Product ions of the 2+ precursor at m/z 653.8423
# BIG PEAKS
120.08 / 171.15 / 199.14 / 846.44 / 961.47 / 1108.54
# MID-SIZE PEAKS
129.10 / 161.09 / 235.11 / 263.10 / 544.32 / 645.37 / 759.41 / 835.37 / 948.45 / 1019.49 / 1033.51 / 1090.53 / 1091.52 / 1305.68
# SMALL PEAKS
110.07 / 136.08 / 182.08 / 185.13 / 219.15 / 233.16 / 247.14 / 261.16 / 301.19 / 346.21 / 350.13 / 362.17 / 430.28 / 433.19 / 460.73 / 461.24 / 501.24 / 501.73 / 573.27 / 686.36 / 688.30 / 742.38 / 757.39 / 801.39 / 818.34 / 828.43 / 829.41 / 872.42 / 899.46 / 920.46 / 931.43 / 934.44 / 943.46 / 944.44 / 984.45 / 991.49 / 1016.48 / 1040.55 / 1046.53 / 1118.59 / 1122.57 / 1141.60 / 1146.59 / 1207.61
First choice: VVFDSNTNRIAA, 0.99
Chemical formula: C56H91N17O19
Calculated mass: 1305.6677 Da
Explained intensity: 79%
Bond coverage: 10 of 11
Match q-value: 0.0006
From protein: CMRF35-like molecule 8 (CD300A, Q9UGN4)
Organism: Homo sapiens
Observed mass: 1305.670 Da
Matched peaks: 120.08 -> immonium F, 161.09 -> y2, 171.15 -> a2, 185.13 -> internal IA, 199.14 -> b2, 219.15 -> internal VF-28, 235.11 -> internal FD-28, 247.14 -> internal VF, 263.10 -> internal FD, 346.21 -> b3, 350.13 -> internal FDS, 362.17 -> internal VFD, 430.28 -> y4, 461.24 -> b4, 544.32 -> y5, 645.37 -> y6, 742.38 -> y7-17, 759.41 -> y7, 828.43 -> y8-18, 829.41 -> y8-17, 846.44 -> y8, 943.46 -> y9-18, 944.44 -> y9-17, 961.47 -> y9, 1016.48 -> b9-17, 1033.51 -> b9, 1090.53 -> y10-18, 1091.52 -> y10-17, 1108.54 -> y10, 1118.59 -> a10, 1146.59 -> b10, 1207.61 -> y11

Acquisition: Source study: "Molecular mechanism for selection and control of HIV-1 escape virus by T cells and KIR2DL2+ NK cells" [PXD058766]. Species in the dataset: Homo sapiens and Human immunodeficiency virus 1. Prep note: protease digestion skipped. Instrument: Q Exactive HF.